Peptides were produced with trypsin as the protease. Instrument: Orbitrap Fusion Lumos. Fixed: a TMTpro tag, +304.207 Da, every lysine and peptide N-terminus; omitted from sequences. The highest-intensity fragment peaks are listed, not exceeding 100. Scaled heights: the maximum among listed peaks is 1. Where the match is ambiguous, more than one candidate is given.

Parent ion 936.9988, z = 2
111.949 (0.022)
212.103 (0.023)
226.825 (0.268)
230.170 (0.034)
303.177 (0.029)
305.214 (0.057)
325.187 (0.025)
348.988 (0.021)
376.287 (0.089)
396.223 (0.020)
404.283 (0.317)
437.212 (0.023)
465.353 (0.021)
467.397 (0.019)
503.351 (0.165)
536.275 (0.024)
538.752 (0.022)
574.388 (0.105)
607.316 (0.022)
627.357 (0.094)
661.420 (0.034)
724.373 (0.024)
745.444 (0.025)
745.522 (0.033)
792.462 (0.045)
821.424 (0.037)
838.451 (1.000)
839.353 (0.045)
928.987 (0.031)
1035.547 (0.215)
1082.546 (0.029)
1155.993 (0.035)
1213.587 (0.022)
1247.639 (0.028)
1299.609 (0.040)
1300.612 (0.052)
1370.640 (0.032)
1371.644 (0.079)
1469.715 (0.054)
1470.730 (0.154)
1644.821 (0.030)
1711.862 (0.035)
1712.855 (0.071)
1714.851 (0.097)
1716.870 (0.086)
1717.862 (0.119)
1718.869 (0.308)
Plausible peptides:
  VVASMQDPNPQVAGR: likely
  VVAAM(+15.99)QDPNPQVAGR: long shot
Peak labels (best match): 212.10 is PN internal, 303.18 is y3, 305.21 is whole tag, 325.19 is PQV internal, 376.29 is a1, 396.22 is PQVA internal, 404.28 is b1, 437.21 is PNPQ internal, 503.35 is b2, 574.39 is b3, 607.32 is PNPQVA internal, 627.36 is y6, 661.42 is b4, 724.37 is y7-NH3, 792.46 is b5, 821.42 is y8-NH3, 838.45 is y8, 1035.55 is b7, 1299.61 is y12, 1300.61 is y12+i, 1370.64 is y13, 1469.72 is y14